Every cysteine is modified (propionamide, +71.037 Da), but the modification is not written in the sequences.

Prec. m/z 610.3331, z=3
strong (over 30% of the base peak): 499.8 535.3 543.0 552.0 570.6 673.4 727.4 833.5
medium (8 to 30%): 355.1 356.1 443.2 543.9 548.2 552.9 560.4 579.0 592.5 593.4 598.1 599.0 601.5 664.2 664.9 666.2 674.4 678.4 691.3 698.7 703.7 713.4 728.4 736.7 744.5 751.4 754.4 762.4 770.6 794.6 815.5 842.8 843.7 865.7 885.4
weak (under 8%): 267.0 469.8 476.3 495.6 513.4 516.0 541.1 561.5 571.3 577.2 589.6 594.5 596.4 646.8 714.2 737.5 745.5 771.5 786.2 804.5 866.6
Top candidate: IKSDLGLPNSMLQDAVK - 0.90
Intensity explained: 33% | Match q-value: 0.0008
Explained peaks: 469.8 = b9(2+) | 513.4 = b10(2+) | 543.0 = y10-H2O(2+) | 552.0 = y10(2+) | 560.4 = y5 | 561.5 = y5 isotope | 579.0 = b11(2+) | 596.4 = b6-H2O | 673.4 = y6 | 674.4 = y6 isotope | 727.4 = b7 | 728.4 = b7 isotope | 751.4 = y14(2+) | 794.6 = y15(2+) | 804.5 = y7

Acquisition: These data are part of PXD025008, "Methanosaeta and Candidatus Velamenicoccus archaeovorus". Sample conditions: run type: fraction series; organism: Methanosaeta and Candidatus Velamenicoccus archaeovorus (enrichment culture); material: cells; medium: methanogenic medium with limonene as carbon source; fraction: gel slice 10. Peptides were produced with trypsin as the protease. Note that the data were acquired on LTQ Orbitrap Velos with CID fragmentation. The fragment scans are low resolution (about ±0.5 m/z).